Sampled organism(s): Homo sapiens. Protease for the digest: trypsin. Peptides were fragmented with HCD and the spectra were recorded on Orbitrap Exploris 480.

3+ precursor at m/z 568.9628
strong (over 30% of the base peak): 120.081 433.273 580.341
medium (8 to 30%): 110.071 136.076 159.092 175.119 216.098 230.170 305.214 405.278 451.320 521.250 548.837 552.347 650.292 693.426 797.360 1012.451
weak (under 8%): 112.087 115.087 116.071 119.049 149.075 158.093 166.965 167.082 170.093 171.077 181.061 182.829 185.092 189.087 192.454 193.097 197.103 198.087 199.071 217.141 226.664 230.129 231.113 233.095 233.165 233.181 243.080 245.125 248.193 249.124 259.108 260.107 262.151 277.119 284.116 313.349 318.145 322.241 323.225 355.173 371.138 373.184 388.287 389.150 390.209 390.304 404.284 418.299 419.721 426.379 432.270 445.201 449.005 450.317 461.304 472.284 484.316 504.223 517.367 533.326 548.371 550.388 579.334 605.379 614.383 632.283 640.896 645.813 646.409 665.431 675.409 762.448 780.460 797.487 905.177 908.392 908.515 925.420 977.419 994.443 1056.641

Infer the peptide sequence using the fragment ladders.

The neutral mass calculated from the precursor m/z 568.9628 and charge 3+ is 1703.867 Da.

Start at 19.018 (water plus a proton) and follow the y series from the C-terminus:
y1 175.119: +156.101 = R
y2 262.151: +87.032 = S
y3 390.209: +128.058 = Q
y4 521.250: +131.041 = M
y5 650.292: +129.042 = E
y6 797.360: +147.068 = F
y7 925.420: +128.060 = Q
y8 1012.451: +87.031 = S
From the final y ion to the full peptide (MH+): 692.42 = a gap that this step does not resolve

The b series goes from the N-terminus, and its starting value is a proton (1.007):
b1 433.273: +432.266 = Q with the terminal +304.21
b2 580.341: +147.068 = F
b3 693.426: +113.085 = L/I
b4 780.460: +87.034 = S
b5 908.515: +128.055 = Q

The spectrum is assigned to [TMTpro]-QFLSQFEMQSR, calculated mass 1703.863 Da. The steps do not tell L from I, so the letters chosen there are not shown by the ladders.

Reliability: very strong
Peaks accounted for:
112.087 immonium R-NH3
120.081 immonium F
158.093 y1-NH3
175.119 y1
198.087 int SQ-H2O
216.098 int SQ
245.125 y2-NH3
249.124 int FE-CO
259.108 int FE-H2O
260.107 int MQ
262.151 y2
277.119 int FE
305.214 intact tag
371.138 int EMQ-H2O
373.184 y3-NH3
389.150 int EMQ
390.209 y3
405.278 a1
433.273 b1
504.223 y4-NH3
521.250 y4
552.347 a2
580.341 b2
632.283 y5-H2O
650.292 y5
665.431 a3
675.409 b3-H2O
693.426 b3
762.448 b4-H2O
780.460 b4
797.360 y6
908.392 y7-NH3
908.515 b5
925.420 y7
994.443 y8-H2O
1012.451 y8